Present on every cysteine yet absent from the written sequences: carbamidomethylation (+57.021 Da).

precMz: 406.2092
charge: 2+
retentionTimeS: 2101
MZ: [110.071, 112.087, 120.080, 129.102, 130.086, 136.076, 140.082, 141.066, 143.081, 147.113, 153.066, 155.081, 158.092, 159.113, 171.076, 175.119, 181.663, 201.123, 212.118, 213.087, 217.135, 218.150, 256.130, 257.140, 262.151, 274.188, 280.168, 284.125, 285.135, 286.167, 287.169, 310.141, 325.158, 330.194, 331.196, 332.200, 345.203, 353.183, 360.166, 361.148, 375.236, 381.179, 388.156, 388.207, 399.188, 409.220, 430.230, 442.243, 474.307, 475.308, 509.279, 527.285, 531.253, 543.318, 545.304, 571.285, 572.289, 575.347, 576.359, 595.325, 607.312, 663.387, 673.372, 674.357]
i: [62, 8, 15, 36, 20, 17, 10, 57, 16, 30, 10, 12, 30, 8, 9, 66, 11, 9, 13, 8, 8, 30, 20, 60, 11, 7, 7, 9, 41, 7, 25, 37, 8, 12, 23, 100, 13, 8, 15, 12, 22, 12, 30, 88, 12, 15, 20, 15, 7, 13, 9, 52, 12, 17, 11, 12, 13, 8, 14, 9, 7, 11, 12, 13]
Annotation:
147.113  y1 +K
218.150  y2 +A
430.230  y4 +PD
527.285  y5 +P
674.357  y6 +F
285.135  b2 +HF
129.102  y1-H2O
130.086  y1-NH3
201.123  y2-NH3
257.140  a2
284.125  int. PDA
310.141  int. PPD
381.179  int. PPDA
110.071  immonium H
120.080  immonium F
First choice: HFPPDAK, high
Modifications: none; Chemical formula: C38H54N10O10; Bond coverage: 5 of 6; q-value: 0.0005; Source protein: Probable zinc metalloprotease Zmp1 (zmp1, I6X8R2); Residues: 348-354; Protein's organism: Mycobacterium tuberculosis; Residues whose order the peaks leave open: P4-D5

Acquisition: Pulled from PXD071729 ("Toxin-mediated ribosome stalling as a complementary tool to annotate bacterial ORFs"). Sample species: Mycobacterium tuberculosis H37Rv. Enzyme: trypsin. Instrument | Orbitrap Eclipse.